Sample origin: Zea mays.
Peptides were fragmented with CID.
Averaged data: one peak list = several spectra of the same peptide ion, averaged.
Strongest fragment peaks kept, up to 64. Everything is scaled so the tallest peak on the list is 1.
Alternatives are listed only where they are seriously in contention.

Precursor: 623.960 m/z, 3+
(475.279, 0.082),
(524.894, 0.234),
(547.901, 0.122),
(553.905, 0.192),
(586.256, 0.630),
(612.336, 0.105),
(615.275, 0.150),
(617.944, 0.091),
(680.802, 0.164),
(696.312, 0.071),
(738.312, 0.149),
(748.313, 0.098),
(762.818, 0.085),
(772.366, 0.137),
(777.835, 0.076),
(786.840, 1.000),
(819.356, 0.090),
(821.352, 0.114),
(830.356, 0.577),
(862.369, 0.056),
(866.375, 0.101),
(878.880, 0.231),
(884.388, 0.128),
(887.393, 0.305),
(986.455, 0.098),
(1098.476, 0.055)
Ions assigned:
| m/z | ion |
|---|---|
| 475.279 | y4 |
| 612.336 | y5 +H |
| 772.366 | y6 +C(cam) |
| 887.393 | y7 +D |
| 986.455 | y8 +V |
| 680.802 | y12++ |
| 738.312 | y13++ +N(deam) |
| 786.840 | y14++ +P |
| 524.894 | y14+++ |
| 830.356 | y15++ +S |
| 553.905 | y15+++ |
| 878.880 | y16++ +P |
| 586.256 | y16+++ |
| 696.312 | b7 |
| 884.388 | b9 +ST |
| 1098.476 | b11 +VD |
| 862.369 | b16++ |
| 777.835 | y14-H2O++ |
| 821.352 | y15-H2O++ |
| 866.375 | b9-H2O |
| 617.944 | parent-H2O+++ |
Peptide matches:
  LPSPN(deam)GESTVDC(cam)HQISK (confidence 99%)
Elemental formula: C77H124N22O30S
Calculated monoisotopic mass: 1868.8574 Da
Matched intensity: 89%